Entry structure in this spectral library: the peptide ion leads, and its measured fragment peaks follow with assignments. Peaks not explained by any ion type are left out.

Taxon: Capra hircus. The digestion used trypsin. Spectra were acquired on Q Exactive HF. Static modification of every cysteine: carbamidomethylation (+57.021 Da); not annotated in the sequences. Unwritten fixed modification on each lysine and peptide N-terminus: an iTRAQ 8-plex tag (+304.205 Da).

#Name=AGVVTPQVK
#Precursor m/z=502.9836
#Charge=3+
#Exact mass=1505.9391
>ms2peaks
101.07 [10][imm. Q] 129.10 [4][GV-CO internal] 157.10 [5][GV internal] 198.12 [13][PQ-CO internal] 199.11 [3][TP internal] 226.12 [47][PQ internal]
305.21 [16][intact tag] 376.24 [30][b1] 379.74 [10][y4-NH3++] 388.25 [10][y4++] 433.27 [84][b2] 451.31 [65][y1]
532.33 [100][b3] 550.38 [37][y2] 603.41 [6][a4] 631.40 [39][b4] 660.43 [4][y3-H2O] 661.42 [14][y3-NH3]
678.44 [10][y3] 714.44 [11][b5-H2O] 732.45 [10][b5] 775.49 [16][y4]
ID confidence: 99%